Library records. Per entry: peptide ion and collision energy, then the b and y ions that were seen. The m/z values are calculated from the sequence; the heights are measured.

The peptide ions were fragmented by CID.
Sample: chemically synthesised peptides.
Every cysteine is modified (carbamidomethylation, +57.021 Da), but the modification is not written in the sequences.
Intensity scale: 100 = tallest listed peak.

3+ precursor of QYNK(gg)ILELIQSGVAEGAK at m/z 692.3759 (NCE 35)
275.171 : 11 y3
292.129 : 2 b2
359.690 : 1 y8++
404.214 : 17 y4
406.172 : 5 b3
423.719 : 13 y9++
475.251 : 28 y5
480.261 : 9 y10++
502.264 : 11 b7++
536.803 : 10 y11++
558.806 : 69 b8++
574.320 : 19 y6
601.325 : 22 y12++
615.348 : 48 b9++
631.341 : 99 y7
648.310 : 5 b4
657.867 : 8 y13++
679.377 : 32 b10++
714.409 : 48 y14++
718.373 : 81 y8
722.893 : 38 b11++
751.404 : 15 b12++
761.394 : 11 b5
800.938 : 10 b13++
835.478 : 3 y15++
836.457 : 31 b14++
846.432 : 100 y9
874.478 : 9 b6
892.499 : 13 y16++
900.978 : 26 b15++
929.489 : 8 b16++
959.516 : 19 y10
965.007 : 30 b17++
974.031 : 2 y17++
1003.521 : 8 b7
1072.600 : 4 y11
1116.605 : 12 b8
1201.642 : 2 y12
1229.689 : 6 b9

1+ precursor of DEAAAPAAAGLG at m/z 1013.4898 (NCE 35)
555.241 : 1 b6
556.309 : 34 y7
626.278 : 4 b7
627.346 : 8 y8
697.315 : 12 b8
698.383 : 2 y9
768.352 : 25 b9
769.420 : 3 y10
825.374 : 16 b10
938.458 : 100 b11

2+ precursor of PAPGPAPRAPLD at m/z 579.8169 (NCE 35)
323.171 : 3 b4
418.735 : 7 y8++
447.246 : 1 y9++
491.261 : 1 b6
495.772 : 100 y10++
513.298 : 3 b11++
531.291 : 3 y11++
571.320 : 2 y5
668.373 : 4 y6
836.462 : 5 y8
893.484 : 2 y9
990.537 : 11 y10

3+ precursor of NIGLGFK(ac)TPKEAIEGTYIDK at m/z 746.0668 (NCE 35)
228.134 : 3 b2
285.156 : 4 b3
398.240 : 2 b4
614.340 : 1 b11++
649.859 : 3 b12++
682.359 : 4 y12++
696.356 : 3 y6
706.401 : 3 b13++
732.883 : 5 y13++
770.922 : 3 b14++
772.435 : 2 b7
817.935 : 6 y14++
825.399 : 4 y7
873.483 : 1 b8
891.470 : 6 y15++
919.980 : 35 y16++
931.488 : 1 b17++
938.483 : 1 y8
976.522 : 6 y17++
988.030 : 1 b18++
1005.033 : 100 y18++
1009.520 : 1 y9
1045.544 : 1 b19++

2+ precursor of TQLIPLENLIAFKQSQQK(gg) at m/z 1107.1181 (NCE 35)
343.198 : 18 b3
389.214 : 4 y2
456.282 : 10 b4
517.273 : 2 y3
553.334 : 3 b5
604.305 : 9 y4
652.870 : 3 y10++
666.419 : 3 b6
732.363 : 5 y5
774.412 : 2 y12++
795.461 : 7 b7
830.954 : 1 y13++
860.458 : 51 y6
879.481 : 54 y14++
909.504 : 4 b8
936.023 : 28 y15++
977.044 : 6 b17++
992.565 : 8 y16++
1007.527 : 34 y7
1022.588 : 14 b9
1056.594 : 2 y17++
1078.564 : 78 y8
1135.672 : 8 b10
1191.648 : 24 y9
1206.709 : 6 b11
1304.732 : 8 y10
1353.778 : 11 b12
1418.775 : 15 y11
1481.873 : 3 b13
1547.818 : 7 y12
1609.931 : 6 b14
1660.902 : 2 y13
1696.963 : 6 b15
1757.954 : 100 y14
1825.022 : 5 b16
1871.039 : 3 y15
1953.080 : 3 b17
1984.123 : 1 y16

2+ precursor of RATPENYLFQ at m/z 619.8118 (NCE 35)
228.146 : 1 b2
278.148 : 2 b5++
294.145 : 58 y2
329.193 : 13 b3
407.229 : 13 y3
416.701 : 4 b7++
473.243 : 26 b8++
546.777 : 63 b9++
555.289 : 6 b5
570.292 : 7 y4
669.331 : 10 b6
684.335 : 3 y5
832.395 : 32 b7
910.430 : 14 y7
945.479 : 100 b8
1011.478 : 1 y8
1092.547 : 75 b9

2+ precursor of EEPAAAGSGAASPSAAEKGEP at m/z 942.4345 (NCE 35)
498.219 : 5 b5
569.257 : 6 b6
586.283 : 2 y13++
626.278 : 2 b7
630.309 : 5 y6
701.346 : 4 y7
713.310 : 6 b8
729.347 : 5 y17++
770.332 : 12 b9
791.871 : 3 b18++
813.392 : 100 y19++
841.369 : 16 b10
884.903 : 8 b20++
885.431 : 3 y9
912.406 : 4 b11
972.463 : 1 y10
1043.500 : 19 y11
1114.537 : 5 y12
1171.559 : 8 y13
1183.523 : 1 b14
1254.560 : 3 b15
1258.591 : 5 y14
1315.612 : 15 y15
1386.650 : 8 y16
1457.687 : 8 y17
1528.724 : 2 y18

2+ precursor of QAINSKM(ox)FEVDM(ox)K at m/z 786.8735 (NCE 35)
294.148 : 23 y2
313.187 : 6 b3
392.681 : 2 y6++
395.200 : 9 b7++
409.175 : 15 y3
427.230 : 4 b4
466.199 : 4 y7++
508.244 : 13 y4
514.262 : 11 b5
530.246 : 11 y8++
533.255 : 2 b9++
573.762 : 6 y9++
582.790 : 9 b10++
630.784 : 15 y10++
637.286 : 6 y5
640.303 : 47 b11++
642.357 : 9 b6
713.821 : 11 b12++
722.844 : 100 y12++
931.390 : 19 y7
1059.485 : 9 y8
1065.503 : 4 b9
1146.517 : 11 y9
1164.572 : 9 b10
1260.560 : 17 y10
1279.599 : 19 b11
1426.634 : 9 b12